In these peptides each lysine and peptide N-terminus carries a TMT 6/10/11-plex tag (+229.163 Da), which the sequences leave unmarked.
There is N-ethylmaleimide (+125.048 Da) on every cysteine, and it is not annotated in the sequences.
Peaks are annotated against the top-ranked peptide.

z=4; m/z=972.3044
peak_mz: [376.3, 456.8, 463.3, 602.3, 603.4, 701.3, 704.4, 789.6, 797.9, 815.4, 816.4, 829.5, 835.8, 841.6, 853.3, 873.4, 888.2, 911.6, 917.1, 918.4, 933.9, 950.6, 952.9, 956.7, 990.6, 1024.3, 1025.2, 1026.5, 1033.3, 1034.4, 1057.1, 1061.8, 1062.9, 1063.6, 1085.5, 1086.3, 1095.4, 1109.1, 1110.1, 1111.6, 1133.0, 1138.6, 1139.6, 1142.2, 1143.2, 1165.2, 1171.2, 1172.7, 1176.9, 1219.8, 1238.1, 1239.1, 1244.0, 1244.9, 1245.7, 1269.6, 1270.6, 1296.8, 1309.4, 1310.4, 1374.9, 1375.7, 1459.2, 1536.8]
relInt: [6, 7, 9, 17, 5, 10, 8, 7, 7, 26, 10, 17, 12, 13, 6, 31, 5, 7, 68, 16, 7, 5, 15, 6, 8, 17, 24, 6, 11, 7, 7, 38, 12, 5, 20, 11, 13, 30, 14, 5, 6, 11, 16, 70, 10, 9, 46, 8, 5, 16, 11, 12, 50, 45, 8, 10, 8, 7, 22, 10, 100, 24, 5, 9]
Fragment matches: 376.3 = y1, 841.6 = y15+++, 1374.9 = y17++, 1536.8 = y20++, 602.3 = b4, 701.3 = b5, 815.4 = b6, 1138.6 = b9, 918.4 = b13++, 1176.9 = b17++, 990.6 = b20+++, 1033.3 = b21+++, 1133.0 = b24+++, 1171.2 = b25+++, 917.1 = y17+++ or y6, 1095.4 = b23+++ or y22+++, 816.4 = b6 isotope
Proposed sequence: GPAFVNPLIPENKEEEELFKQGELNK - 0.99
Monoisotopic mass: 3885.1699 Da; Explained intensity: 35%; Cleavages seen: 11 of 25; From protein: Acyl-coenzyme A thioesterase 9, mitochondrial (Acot9, Q9R0X4); Location: 212-237

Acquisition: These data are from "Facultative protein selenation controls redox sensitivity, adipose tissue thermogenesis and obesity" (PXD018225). This one is from Mus musculus. Proteolysis: trypsin. For these measurements the instrument was LTQ Orbitrap Velos and fragmentation was done by CID. Fragment masses are of low resolution, good to about 0.5 m/z.